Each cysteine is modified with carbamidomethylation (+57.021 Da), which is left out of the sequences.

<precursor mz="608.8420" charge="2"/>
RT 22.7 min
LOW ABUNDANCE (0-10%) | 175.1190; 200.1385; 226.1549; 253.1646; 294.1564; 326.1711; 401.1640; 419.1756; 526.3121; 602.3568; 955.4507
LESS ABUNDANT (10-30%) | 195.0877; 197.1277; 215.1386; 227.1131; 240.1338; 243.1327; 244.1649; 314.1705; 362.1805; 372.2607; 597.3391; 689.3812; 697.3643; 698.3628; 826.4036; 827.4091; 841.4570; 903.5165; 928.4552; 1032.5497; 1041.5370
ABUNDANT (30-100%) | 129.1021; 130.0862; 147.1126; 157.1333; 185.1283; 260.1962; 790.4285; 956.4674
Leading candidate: ALELTSTEKPK
Confidence in the match: confident
Alternative assignments: none
Calculated monoisotopic mass: 1215.6711 Da | Neutral mass: 1215.669 Da
What each peak is:
129.1021	y1-H2O
157.1333	a2
147.1126	y1
185.1283	b2
130.0862	y1-NH3
790.4285	y7
314.1705	b3
215.1386	internal LT
244.1649	y2
689.3812	y6
903.5165	y8
243.1327	internal LE
827.4091	b8-H2O
372.2607	y3
1032.5497	y9
197.1277	internal LT-H2O
226.1549	y2-H2O
419.1756	internal TSTE

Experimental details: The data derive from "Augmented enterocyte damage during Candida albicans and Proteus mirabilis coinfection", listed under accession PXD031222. The study covers Candida albicans and Proteus mirabilis HI4320. Sample conditions: strain: HI4320; medium: KBM cell culture medium; treatment: none (unconditioned medium); time: 5 h. enzyme=trypsin. Tandem mass spectra were obtained on Q Exactive HF.